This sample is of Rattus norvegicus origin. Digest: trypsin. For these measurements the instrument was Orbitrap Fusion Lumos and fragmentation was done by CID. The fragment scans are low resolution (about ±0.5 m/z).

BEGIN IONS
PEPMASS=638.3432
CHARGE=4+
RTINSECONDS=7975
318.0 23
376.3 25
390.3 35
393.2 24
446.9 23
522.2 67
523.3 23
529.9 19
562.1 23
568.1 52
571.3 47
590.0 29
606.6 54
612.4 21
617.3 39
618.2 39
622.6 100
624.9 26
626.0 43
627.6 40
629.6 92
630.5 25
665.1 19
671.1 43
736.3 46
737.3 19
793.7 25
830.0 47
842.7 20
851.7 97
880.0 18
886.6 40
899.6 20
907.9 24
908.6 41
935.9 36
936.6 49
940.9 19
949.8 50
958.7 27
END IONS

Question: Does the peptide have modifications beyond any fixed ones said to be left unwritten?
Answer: Yes, this peptide carries a TMT 6/10/11-plex tag on the N-terminus and oxidation on M19.

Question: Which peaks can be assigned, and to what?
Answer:
| m/z | ion |
|---|---|
| 393.2 | y3 +AM[Oxidation]R |
| 522.2 | y4 +E |
| 736.3 | y6 +TL |
| 830.0 | y14 2+ |
| 886.6 | y15 2+ +I |
| 935.9 | y16 2+ +V |
| 390.3 | b5 2+ |
| 446.9 | b6 2+ +I |
| 529.9 | b12 3+ |
| 851.7 | b13 2+ +D |
| 568.1 | b13 3+ |
| 907.9 | b14 2+ +I |
| 958.7 | b15 2+ +T |
| 842.7 | b13-H2O 2+ |
| 523.3 | y4 iso1 |
| 737.3 | y6 iso1 |

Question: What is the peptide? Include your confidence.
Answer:
1) [TMT6plex]-VHTIVISVQHNEDITLEAM[Oxidation]R: high

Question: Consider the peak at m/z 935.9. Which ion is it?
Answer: m/z 935.9 is due to y16 2+, that is, the last 16 residues (VISVQHNEDITLEAMR), charge 2+.

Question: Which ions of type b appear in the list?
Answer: b5, b6, b12, b13, b14 and b15.